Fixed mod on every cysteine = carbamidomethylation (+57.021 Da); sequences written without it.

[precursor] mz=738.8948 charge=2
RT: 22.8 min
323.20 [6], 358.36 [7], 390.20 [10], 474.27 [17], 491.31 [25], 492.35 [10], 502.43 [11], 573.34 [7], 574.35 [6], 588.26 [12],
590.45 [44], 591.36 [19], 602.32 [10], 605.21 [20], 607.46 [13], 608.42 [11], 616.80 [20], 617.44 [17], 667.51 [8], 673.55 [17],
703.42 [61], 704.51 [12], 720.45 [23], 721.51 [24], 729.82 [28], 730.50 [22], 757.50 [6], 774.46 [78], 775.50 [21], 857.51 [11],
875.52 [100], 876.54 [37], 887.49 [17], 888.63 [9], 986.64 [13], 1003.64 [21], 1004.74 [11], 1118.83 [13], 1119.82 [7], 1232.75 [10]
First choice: MLNDKTAIVTGASR
Match probability: 99%
Close rivals: none in contention
PTMs: none
Elemental formula: C61H109N19O21S
Calculated monoisotopic mass: 1475.7766 Da
Error: -1.1 ppm
Intensity explained: 75%
Bonds covered: 8 of 13
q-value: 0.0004
From protein: 3-oxoacyl-[acyl-carrier-protein] reductase FabG (fabG, P51831)
Taxon: Bacillus subtilis
Peak assignments: y4 390.20, y5 491.31, y6 590.45, y8 774.46, y9 875.52, y10 1003.64, y10^2 502.43, y12 1232.75, y12^2 616.80, y13^2 673.55, b4 474.27, b5 602.32, b8 887.49, b9 986.64, y6-17 573.34, y9-18 857.51, y7 or b6 703.42, precursor-18^2 729.82, y5 isotope 492.35, y6 isotope 591.36, y8 isotope 775.50, y9 isotope 876.54, b8 isotope 888.63, y10 isotope 1004.74

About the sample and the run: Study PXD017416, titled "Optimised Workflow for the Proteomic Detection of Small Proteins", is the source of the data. Source species: Bacillus subtilis subsp. subtilis str. 168. The sample was digested using trypsin. MS/MS fragmentation: CID. Expect fragment mass errors of up to 0.5 m/z.